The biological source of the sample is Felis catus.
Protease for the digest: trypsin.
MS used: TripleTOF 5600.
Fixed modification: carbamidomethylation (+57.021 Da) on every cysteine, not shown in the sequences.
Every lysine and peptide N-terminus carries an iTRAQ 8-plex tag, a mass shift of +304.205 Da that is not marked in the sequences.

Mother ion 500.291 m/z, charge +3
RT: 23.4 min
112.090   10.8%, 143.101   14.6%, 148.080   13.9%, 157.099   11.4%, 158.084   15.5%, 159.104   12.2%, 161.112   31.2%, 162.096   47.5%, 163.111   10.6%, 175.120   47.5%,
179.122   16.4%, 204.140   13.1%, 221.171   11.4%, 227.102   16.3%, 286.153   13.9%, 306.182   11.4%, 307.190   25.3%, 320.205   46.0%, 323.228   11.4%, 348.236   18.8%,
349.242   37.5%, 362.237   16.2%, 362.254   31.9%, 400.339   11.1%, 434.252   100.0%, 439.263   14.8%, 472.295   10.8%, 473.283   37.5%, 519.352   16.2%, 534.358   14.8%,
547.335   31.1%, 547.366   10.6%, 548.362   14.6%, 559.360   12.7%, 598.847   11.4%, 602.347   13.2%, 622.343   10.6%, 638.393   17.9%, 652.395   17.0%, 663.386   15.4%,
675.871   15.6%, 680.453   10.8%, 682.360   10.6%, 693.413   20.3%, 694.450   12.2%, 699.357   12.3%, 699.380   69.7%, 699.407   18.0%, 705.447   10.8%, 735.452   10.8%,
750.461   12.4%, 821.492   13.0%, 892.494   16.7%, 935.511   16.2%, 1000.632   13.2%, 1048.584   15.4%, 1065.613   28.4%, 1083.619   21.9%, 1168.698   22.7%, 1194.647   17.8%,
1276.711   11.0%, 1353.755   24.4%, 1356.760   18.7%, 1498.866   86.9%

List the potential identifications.
* ELPRPEGLQR	0.99

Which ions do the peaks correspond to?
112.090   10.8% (?), 143.101   14.6% (?), 148.080   13.9% (?), 157.099   11.4% (?), 158.084   15.5% (?), 159.104   12.2% (?), 161.112   31.2% (?), 162.096   47.5% (?), 163.111   10.6% (?), 175.120   47.5% (y1),
179.122   16.4% (?), 204.140   13.1% (?), 221.171   11.4% (?), 227.102   16.3% (?), 286.153   13.9% (y2-NH3), 306.182   11.4% (?), 307.190   25.3% (?), 320.205   46.0% (?), 323.228   11.4% (?), 348.236   18.8% (?),
349.242   37.5% (?), 362.237   16.2% (?), 362.254   31.9% (?), 400.339   11.1% (?), 434.252   100.0% (b1), 439.263   14.8% (?), 472.295   10.8% (?), 473.283   37.5% (y4), 519.352   16.2% (a2), 534.358   14.8% (?),
547.335   31.1% (b2), 547.366   10.6% (?), 548.362   14.6% (?), 559.360   12.7% (?), 598.847   11.4% (b8²⁺), 602.347   13.2% (?), 622.343   10.6% (?), 638.393   17.9% (?), 652.395   17.0% (?), 663.386   15.4% (?),
675.871   15.6% (?), 680.453   10.8% (?), 682.360   10.6% (y6-NH3), 693.413   20.3% (?), 694.450   12.2% (?), 699.357   12.3% (?), 699.380   69.7% (y6), 699.407   18.0% (?), 705.447   10.8% (?), 735.452   10.8% (?),
750.461   12.4% (?), 821.492   13.0% (?), 892.494   16.7% (?), 935.511   16.2% (y8-NH3), 1000.632   13.2% (?), 1048.584   15.4% (y9-NH3), 1065.613   28.4% (y9), 1083.619   21.9% (b7), 1168.698   22.7% (?), 1194.647   17.8% (?),
1276.711   11.0% (?), 1353.755   24.4% (?), 1356.760   18.7% (?), 1498.866   86.9% (precursor)